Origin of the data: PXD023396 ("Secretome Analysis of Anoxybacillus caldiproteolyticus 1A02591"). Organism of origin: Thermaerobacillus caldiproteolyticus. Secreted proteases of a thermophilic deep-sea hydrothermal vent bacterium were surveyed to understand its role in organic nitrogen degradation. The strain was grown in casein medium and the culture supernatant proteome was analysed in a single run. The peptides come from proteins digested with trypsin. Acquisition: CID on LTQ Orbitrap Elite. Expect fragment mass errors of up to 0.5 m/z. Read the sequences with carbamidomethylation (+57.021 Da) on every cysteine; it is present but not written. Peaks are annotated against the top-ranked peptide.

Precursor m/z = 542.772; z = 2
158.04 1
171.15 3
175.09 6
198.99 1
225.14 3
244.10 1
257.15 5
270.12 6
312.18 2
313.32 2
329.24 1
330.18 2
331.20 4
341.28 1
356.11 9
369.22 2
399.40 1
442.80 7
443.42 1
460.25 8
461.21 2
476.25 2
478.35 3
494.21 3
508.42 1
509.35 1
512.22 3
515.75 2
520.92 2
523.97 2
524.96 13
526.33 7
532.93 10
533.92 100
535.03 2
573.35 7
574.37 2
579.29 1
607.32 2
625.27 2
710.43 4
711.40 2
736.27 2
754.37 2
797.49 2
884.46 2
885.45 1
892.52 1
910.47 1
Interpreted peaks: 175.09 (y1); 257.15 (y2-NH3); 270.12 (b3-H2O); 331.20 (y3); 356.11 (y6++); 442.80 (y8++); 460.25 (y4); 461.21 (y4 13C); 478.35 (y9++); 494.21 (b5-H2O); 512.22 (b5); 533.92 (prec-H2O++); 573.35 (y5); 574.37 (y5 13C); 625.27 (b6); 710.43 (y6); 711.40 (y6 13C); 754.37 (b7); 884.46 (y8); 885.45 (y8 13C); 910.47 (b9)
Proposed sequence: EASSHIEGVR (0.99)
Modified residues: none | Explained intensity: 72% | Bond coverage: 7 of 9 | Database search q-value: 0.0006 | Protein match: Germination protease (gpr, A0A7V9Z3U1) | Residues: 34-43 | Observed mass: 1083.529 Da | Stretches of unproven order: G8-V9